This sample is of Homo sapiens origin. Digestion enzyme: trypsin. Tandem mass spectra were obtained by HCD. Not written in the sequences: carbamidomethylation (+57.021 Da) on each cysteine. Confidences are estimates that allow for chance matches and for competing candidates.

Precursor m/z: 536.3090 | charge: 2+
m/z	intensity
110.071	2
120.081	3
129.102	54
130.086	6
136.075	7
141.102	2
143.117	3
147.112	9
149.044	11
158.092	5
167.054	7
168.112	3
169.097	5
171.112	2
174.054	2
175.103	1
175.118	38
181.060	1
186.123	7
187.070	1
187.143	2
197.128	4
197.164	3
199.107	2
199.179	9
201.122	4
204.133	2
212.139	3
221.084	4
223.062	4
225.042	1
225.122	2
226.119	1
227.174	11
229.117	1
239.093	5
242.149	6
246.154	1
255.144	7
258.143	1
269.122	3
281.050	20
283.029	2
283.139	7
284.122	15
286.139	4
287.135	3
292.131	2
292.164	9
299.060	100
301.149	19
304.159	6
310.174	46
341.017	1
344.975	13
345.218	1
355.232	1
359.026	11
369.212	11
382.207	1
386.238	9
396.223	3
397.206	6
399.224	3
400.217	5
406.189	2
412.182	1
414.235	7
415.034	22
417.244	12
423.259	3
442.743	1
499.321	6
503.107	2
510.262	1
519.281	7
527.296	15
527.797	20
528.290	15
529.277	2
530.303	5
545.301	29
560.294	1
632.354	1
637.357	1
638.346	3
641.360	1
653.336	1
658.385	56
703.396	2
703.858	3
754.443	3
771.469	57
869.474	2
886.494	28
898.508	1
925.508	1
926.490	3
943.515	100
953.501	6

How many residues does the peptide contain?
Length: 9 residues.

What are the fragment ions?
175.118	y1
304.159	y2
417.244	y3
545.301	y4
658.385	y5
771.469	y6
386.238	y6²⁺
886.494	y7
943.515	y8
186.123	b2
301.149	b3
414.235	b4
158.092	y1-NH3
287.135	y2-NH3
400.217	y3-NH3
641.360	y5-NH3
754.443	y6-NH3
869.474	y7-NH3
925.508	y8-H2O
926.490	y8-NH3
168.112	b2-H2O
169.097	b2-NH3
283.139	b3-H2O
284.122	b3-NH3
396.223	b4-H2O
397.206	b4-NH3
199.107	b4-NH3²⁺
637.357	b6-H2O
638.346	b6-NH3
527.797	precursor-NH3²⁺
199.179	int(II-CO)
201.122	int(DI-CO)
227.174	int(II)
229.117	int(DI)
242.149	int(IQ)
286.139	int(GDI)
355.232	int(IIQ)
399.224	int(GDII)

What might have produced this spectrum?
1) KGDIIQLQ[+0.9840]R (0.99)

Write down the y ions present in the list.
y1, y2, y3, y4, y5, y6, y7 and y8.

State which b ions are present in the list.
b2, b3 and b4.

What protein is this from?
Bifunctional glutamate/proline--tRNA ligase (EPRS1, P07814), residues 666 to 674.

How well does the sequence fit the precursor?
Theoretical m/z 536.3115; mass error -4.6 ppm.